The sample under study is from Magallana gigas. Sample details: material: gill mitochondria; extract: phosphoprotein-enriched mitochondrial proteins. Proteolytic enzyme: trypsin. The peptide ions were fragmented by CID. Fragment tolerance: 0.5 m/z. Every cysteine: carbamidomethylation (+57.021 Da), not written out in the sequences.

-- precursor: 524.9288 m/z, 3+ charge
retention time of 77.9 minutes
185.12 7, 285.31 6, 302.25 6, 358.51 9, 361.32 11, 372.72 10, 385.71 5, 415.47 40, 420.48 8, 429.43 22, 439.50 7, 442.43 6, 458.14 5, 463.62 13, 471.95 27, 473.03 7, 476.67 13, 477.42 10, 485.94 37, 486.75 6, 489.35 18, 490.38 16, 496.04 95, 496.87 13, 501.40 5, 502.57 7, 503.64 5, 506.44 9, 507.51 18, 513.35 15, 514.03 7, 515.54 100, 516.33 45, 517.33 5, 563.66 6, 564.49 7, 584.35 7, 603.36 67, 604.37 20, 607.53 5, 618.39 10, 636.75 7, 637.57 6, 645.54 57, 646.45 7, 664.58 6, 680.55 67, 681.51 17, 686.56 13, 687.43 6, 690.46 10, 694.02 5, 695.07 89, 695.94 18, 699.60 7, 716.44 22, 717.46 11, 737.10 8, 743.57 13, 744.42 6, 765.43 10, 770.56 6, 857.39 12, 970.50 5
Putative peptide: SPVYHCLLNQWR (confident)
PTMs: only the fixed ones
Theoretical neutral mass: 1571.7667 Da
Precursor error: -1.4 ppm
Matched intensity: 41%
Bonds covered: 9 of 11
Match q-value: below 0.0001
Neutral mass: 1571.765 Da
Peak assignments:
| m/z | ion |
|---|---|
| 185.12 | b2 |
| 302.25 | y4^2 |
| 361.32 | y2 |
| 372.72 | b6^2 |
| 415.47 | y6^2 |
| 429.43 | b7^2 |
| 463.62 | y10^3 |
| 485.94 | b8^2 |
| 489.35 | y3 |
| 584.35 | b5 |
| 603.36 | y4 |
| 604.37 | y4 13C |
| 645.54 | y9^2 |
| 695.07 | y10^2 |
| 716.44 | y5 |
| 717.46 | y5 13C |
| 743.57 | y11^2 |
| 857.39 | b7 |
| 970.50 | b8 |